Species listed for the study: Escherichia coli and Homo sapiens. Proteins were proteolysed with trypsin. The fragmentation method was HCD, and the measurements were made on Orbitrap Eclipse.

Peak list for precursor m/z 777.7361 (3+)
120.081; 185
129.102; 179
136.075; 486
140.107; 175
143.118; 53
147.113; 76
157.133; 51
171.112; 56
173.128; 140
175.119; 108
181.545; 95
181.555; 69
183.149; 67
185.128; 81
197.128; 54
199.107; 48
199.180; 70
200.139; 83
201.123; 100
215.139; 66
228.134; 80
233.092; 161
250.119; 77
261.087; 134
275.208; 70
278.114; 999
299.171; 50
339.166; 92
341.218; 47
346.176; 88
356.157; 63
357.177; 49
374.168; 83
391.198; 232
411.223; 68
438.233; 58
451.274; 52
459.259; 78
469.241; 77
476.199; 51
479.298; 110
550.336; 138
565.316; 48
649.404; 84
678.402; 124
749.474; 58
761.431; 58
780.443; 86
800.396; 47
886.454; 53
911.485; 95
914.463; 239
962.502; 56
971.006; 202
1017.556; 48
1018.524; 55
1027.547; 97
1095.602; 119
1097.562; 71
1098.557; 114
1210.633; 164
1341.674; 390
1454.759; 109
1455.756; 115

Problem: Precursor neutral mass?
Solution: Computed: 2330.186 Da. Method: (m/z − 1.00728) × 3.

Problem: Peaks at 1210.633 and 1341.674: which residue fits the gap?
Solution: Spacing 131.041 -> methionine (M), residue mass 131.040.

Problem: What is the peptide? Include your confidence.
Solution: YNILGTNTIMDK(+56.03)MMVAGFKK - 90%

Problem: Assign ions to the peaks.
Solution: 147.113 y1 +K, 275.208 y2 +K, 479.298 y4 +GF, 550.336 y5 +A, 649.404 y6 +V, 780.443 y7 +M, 911.485 y8 +M, 1095.602 y9 +K(+56.03), 1210.633 y10 +D, 1341.674 y11 +M, 1454.759 y12 +I, 914.463 y16++, 971.006 y17++ +L, 1027.547 y18++ +I, 278.114 b2 +YN, 391.198 b3 +I, 129.102 y1-H2O, 261.087 b2-NH3, 374.168 b3-NH3, 250.119 a2, 143.118 internal LG-CO, 171.112 internal LG, 197.128 internal TI-H2O, 200.139 internal NI-CO, 215.139 internal TI, 228.134 internal NI, 341.218 internal NIL, 120.081 imm(F), 136.075 imm(Y), 1455.756 y12 13C

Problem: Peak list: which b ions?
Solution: b2 and b3.

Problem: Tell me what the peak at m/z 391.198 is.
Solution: m/z 391.198 is b3: the first 3 residues (YNI), charge 1+.

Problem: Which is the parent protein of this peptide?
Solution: Heterogeneous nuclear ribonucleoprotein U (HNRNPU, Q00839, Homo sapiens), residues 525 to 544.

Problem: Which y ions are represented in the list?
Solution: y1, y2, y4, y5, y6, y7, y8, y9, y10, y11, y12, y16, y17 and y18.